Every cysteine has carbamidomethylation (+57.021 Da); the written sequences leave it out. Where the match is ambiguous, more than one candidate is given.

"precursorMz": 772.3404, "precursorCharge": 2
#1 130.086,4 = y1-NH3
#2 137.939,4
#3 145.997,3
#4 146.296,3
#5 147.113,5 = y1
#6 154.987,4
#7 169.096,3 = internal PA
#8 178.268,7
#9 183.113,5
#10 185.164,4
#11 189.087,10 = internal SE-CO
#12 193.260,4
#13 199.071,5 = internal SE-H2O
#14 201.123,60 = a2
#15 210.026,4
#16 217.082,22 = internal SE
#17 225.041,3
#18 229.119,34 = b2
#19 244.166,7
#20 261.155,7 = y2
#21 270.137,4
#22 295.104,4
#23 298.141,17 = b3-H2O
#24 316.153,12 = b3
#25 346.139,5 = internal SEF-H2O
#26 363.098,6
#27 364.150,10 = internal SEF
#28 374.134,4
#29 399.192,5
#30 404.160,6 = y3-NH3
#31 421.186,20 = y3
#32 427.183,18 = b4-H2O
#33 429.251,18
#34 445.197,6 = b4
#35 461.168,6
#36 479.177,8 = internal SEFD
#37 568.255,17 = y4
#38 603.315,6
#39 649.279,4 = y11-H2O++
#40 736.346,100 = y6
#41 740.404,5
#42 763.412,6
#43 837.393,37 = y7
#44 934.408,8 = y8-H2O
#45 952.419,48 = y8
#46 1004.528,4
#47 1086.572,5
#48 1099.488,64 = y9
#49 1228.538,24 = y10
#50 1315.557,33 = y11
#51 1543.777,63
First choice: DLSEFDTPAFCNK
Confidence in the match: almost certain, 99%
Elemental formula: C67H98N16O24S; Calculated mass: 1542.6661 Da; Error: +0.1 ppm; Matched intensity: 76%; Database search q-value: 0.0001; Measured neutral mass: 1542.666 Da; Order not fixed by the main ion series: D1-L2, P8-A9

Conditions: Species: Mus musculus. Conditions of this sample: strain: GC-1 spermatogonial cell line; material: cell lysate; genotype: Flag-SENP8 overexpression; extract: anti-Flag immunoprecipitation, in-gel digest. The peptides come from proteins digested with trypsin. Note that the instrument was Orbitrap Fusion Lumos. Note that fragments of known charge are reported as if singly charged.